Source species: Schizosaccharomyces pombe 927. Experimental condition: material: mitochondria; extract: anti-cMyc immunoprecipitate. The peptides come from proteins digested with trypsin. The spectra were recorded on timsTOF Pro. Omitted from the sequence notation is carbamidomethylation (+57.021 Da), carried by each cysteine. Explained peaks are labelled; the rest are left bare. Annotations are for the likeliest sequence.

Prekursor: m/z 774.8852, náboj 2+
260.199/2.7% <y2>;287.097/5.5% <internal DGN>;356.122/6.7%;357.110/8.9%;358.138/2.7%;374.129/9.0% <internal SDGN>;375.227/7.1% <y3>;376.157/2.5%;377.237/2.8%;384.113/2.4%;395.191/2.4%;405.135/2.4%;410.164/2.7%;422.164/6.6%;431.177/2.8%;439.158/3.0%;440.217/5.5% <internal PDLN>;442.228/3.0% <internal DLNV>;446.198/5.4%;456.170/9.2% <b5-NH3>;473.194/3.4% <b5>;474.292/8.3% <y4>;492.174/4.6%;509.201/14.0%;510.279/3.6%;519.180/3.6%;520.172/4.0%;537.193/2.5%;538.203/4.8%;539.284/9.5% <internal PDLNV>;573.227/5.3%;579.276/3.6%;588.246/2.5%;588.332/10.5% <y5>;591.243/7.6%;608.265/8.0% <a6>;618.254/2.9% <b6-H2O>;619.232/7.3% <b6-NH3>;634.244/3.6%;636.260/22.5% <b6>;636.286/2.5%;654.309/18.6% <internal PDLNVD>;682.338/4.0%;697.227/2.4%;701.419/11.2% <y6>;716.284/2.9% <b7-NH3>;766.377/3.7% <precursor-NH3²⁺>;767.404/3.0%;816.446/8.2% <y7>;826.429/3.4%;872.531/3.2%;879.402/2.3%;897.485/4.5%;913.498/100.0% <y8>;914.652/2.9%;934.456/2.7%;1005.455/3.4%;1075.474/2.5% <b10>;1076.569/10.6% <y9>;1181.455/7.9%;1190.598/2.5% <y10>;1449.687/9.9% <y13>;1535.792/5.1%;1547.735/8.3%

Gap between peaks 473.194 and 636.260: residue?
Delta = 163.066; match: tyrosine (Y) (residue mass 163.063).

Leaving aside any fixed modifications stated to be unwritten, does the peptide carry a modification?
Nope.

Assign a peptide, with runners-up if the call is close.
- VSDGNYPDLNVDIK [firm, 99%]

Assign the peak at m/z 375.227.
The ion y3 accounts for m/z 375.227: the last 3 residues (DIK), charge 1+.

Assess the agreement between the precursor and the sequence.
The calculated value is m/z 774.8807, and the resulting error is +5.9 ppm.

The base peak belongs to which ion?
The ion y8 accounts for m/z 913.498: the last 8 residues (PDLNVDIK), charge 1+.

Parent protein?
Protein sey1 (sey1, Q9UTE0), residues 595 to 608.